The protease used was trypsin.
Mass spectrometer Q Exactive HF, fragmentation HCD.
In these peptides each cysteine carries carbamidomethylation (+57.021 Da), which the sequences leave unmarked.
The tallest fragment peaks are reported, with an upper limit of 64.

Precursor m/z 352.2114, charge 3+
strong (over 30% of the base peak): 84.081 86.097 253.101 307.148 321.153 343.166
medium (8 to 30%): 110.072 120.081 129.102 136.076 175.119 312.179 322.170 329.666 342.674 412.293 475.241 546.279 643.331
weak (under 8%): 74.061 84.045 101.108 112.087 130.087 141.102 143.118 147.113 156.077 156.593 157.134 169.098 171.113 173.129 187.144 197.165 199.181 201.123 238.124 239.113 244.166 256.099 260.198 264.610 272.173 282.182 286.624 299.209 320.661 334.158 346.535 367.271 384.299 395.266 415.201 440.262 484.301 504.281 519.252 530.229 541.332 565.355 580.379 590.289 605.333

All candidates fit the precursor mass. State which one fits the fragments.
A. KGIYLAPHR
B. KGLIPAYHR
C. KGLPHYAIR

B - KGLIPAYHR. The counts of b and y ions that match are 4 for A, 11 for B and 2 for C.

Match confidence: 99%
Annotated peaks: y1 +R at 175.12, y2 +H at 312.18, y2²⁺ at 156.59, y3 +Y at 475.24, y3²⁺ at 238.12, y4 +A at 546.28, y5 +P at 643.33, y5²⁺ at 322.17, b3 +KGL at 299.21, b4 +I at 412.29, b6 +PA at 580.38, b2-NH3 at 169.10, b3-NH3 at 282.18, b3-H2O²⁺ at 141.10, b4-NH3 at 395.27, a1 at 101.11, a4 at 384.30, parent-NH3³⁺ at 346.54, immonium K-NH3 at 84.08, immonium L/I at 86.10, immonium H at 110.07, immonium R-NH3 at 112.09, immonium Y at 136.08